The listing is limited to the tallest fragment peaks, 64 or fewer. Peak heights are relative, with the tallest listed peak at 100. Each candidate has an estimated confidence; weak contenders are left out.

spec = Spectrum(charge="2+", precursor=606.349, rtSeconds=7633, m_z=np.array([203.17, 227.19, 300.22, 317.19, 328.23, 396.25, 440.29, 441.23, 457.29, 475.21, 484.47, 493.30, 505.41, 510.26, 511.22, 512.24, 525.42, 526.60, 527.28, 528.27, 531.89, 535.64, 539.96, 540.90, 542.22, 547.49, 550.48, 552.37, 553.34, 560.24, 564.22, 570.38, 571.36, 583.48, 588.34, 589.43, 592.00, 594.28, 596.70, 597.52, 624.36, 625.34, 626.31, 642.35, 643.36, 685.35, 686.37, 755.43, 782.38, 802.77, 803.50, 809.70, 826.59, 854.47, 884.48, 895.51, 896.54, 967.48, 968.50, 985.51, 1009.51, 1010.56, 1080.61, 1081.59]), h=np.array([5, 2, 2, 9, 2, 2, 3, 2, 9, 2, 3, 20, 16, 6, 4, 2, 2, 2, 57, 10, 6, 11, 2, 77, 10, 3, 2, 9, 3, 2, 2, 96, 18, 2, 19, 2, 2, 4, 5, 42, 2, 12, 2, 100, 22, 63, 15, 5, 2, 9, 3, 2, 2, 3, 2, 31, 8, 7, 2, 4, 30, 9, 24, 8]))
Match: IITEIDPINAL - very high, 99%
PTMs: none; Chemical formula: C55H94N12O18; Monoisotopic mass: 1210.6809 Da; Intensity explained: 72%; Bond coverage: 9 of 10; Peptide ends: one end was not made by the enzyme; Order taken from the database: none
Labelled peaks:
- 203.17: y2
- 317.19: y3
- 527.28: y5
- 642.35: y6
- 755.43: y7
- 884.48: y8
- 985.51: y9
- 227.19: b2
- 328.23: b3
- 457.29: b4
- 570.38: b5
- 685.35: b6
- 782.38: b7
- 895.51: b8
- 1009.51: b9
- 1080.61: b10
- 510.26: y5-NH3
- 624.36: y6-H2O
- 625.34: y6-NH3
- 967.48: y9-H2O
- 440.29: b4-NH3
- 552.37: b5-H2O
- 597.52: p-H2O++
- 528.27: y5 13C
- 571.36: b5 13C
- 626.31: y6-NH3 13C
- 643.36: y6 13C
- 686.37: b6 13C
- 896.54: b8 13C
- 1010.56: b9 13C

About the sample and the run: The sample was sourced from Homo sapiens. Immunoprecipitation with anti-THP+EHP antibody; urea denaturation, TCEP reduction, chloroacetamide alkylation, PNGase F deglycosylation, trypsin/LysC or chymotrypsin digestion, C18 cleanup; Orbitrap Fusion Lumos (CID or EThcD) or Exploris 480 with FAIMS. The sample: method: Orbitrap Fusion Lumos, chymotrypsin digest, CID. The protein sample was treated with chymotrypsin for digestion. The method of fragmentation was CID. The fragment scans are low resolution (about ±0.5 m/z).